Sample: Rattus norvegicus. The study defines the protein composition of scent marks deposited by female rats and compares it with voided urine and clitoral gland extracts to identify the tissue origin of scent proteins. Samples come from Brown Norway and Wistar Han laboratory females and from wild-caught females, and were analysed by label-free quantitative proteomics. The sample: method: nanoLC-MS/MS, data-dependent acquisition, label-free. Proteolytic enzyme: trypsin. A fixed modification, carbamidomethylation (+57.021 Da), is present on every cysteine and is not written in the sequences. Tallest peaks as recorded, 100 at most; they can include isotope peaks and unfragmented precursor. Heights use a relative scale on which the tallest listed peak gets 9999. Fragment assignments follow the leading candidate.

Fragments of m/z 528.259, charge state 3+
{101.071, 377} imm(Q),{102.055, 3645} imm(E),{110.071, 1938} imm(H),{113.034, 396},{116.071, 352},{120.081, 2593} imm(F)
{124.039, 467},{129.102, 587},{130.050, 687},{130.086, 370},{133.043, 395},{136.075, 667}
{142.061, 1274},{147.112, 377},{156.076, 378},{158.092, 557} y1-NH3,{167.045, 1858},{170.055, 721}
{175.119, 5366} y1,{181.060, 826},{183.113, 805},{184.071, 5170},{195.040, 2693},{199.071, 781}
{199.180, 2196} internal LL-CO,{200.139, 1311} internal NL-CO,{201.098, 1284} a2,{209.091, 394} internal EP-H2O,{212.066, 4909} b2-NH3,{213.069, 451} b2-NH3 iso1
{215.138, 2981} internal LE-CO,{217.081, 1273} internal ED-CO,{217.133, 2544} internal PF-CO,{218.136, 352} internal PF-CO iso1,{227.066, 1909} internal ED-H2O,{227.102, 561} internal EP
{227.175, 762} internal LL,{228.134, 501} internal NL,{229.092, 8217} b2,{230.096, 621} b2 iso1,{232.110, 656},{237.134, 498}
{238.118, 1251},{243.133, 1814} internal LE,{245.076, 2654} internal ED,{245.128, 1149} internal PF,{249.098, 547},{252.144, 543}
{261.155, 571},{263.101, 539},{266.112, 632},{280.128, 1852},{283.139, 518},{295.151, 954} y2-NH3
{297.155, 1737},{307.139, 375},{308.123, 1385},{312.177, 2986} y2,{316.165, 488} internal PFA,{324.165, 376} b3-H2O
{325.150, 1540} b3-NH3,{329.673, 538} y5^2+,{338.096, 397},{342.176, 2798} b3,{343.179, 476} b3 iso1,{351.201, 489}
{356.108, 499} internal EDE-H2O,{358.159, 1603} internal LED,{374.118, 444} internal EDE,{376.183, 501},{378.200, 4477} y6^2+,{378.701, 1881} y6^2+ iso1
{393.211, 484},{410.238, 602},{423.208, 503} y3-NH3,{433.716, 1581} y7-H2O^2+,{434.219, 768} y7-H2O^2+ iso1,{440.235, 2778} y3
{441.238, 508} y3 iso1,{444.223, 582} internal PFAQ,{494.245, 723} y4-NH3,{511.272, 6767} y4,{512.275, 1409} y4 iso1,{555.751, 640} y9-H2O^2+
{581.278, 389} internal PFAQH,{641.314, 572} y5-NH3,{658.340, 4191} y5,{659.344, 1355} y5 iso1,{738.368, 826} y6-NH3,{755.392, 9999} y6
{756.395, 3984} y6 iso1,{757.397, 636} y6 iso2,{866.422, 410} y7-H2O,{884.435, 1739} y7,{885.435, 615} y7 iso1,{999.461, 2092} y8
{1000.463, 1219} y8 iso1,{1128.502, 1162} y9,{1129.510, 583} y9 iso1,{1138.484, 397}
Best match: NNLLEDEPFAQHR (almost certain, 99%)
Elemental formula: C68H103N21O23; Theoretical neutral mass: 1581.7536 Da; Explained intensity: 78%; Backbone bonds with an ion: 11 of 12; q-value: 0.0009; Measured neutral mass: 1581.755 Da